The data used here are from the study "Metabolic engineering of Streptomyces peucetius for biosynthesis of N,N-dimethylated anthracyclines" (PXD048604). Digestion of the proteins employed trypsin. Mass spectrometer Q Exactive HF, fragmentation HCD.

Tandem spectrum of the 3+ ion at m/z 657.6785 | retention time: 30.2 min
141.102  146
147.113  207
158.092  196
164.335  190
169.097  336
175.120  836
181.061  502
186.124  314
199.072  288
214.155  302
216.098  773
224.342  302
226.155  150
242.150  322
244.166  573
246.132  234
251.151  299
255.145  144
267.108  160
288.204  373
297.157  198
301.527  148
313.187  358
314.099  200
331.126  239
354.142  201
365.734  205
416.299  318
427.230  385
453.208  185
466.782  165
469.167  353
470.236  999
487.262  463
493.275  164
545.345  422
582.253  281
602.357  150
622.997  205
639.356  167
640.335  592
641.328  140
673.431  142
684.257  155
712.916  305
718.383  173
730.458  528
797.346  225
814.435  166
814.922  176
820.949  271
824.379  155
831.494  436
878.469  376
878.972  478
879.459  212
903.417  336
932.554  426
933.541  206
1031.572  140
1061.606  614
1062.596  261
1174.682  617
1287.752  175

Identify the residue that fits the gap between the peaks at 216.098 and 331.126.
The step is 115.028; aspartate (D) has residue mass 115.027 and matches it.

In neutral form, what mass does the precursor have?
The expression (m/z − 1.00728) × 3 evaluates to 1970.014 Da.

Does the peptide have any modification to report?
No, none.

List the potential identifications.
SQDSEHLLETTGKELRK (confidence 0.99)

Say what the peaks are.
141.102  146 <none>
147.113  207 <y1>
158.092  196 <none>
164.335  190 <none>
169.097  336 <none>
175.120  836 <none>
181.061  502 <none>
186.124  314 <none>
199.072  288 <b2-17>
214.155  302 <none>
216.098  773 <b2>
224.342  302 <none>
226.155  150 <none>
242.150  322 <none>
244.166  573 <none>
246.132  234 <none>
251.151  299 <none>
255.145  144 <none>
267.108  160 <none>
288.204  373 <none>
297.157  198 <none>
301.527  148 <none>
313.187  358 <none>
314.099  200 <b3-17>
331.126  239 <b3>
354.142  201 <internal-SEH>
365.734  205 <y6^2>
416.299  318 <y3>
427.230  385 <none>
453.208  185 <none>
466.782  165 <y8^2>
469.167  353 <internal-DSEH>
470.236  999 <none>
487.262  463 <none>
493.275  164 <internal-EHLL>
545.345  422 <y4>
582.253  281 <none>
602.357  150 <none>
622.997  205 <none>
639.356  167 <none>
640.335  592 <none>
641.328  140 <none>
673.431  142 <y5>
684.257  155 <b6>
712.916  305 <y12^2>
718.383  173 <none>
730.458  528 <y6>
797.346  225 <b7>
814.435  166 <none>
814.922  176 <none>
820.949  271 <y14^2>
824.379  155 <none>
831.494  436 <y7>
878.469  376 <y15^2>
878.972  478 <y15^2 M+1>
879.459  212 <none>
903.417  336 <none>
932.554  426 <y8>
933.541  206 <none>
1031.572  140 <none>
1061.606  614 <y9>
1062.596  261 <none>
1174.682  617 <y10>
1287.752  175 <y11>

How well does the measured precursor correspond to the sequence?
The m/z calculates to 657.6762, so the error is +3.4 ppm.

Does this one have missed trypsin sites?
Uncut after K13 and R16; total 2.

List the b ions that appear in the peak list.
b2, b3, b6 and b7.

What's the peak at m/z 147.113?
m/z 147.113 is labelled y1, which refers to the last residue (K), charge 1+.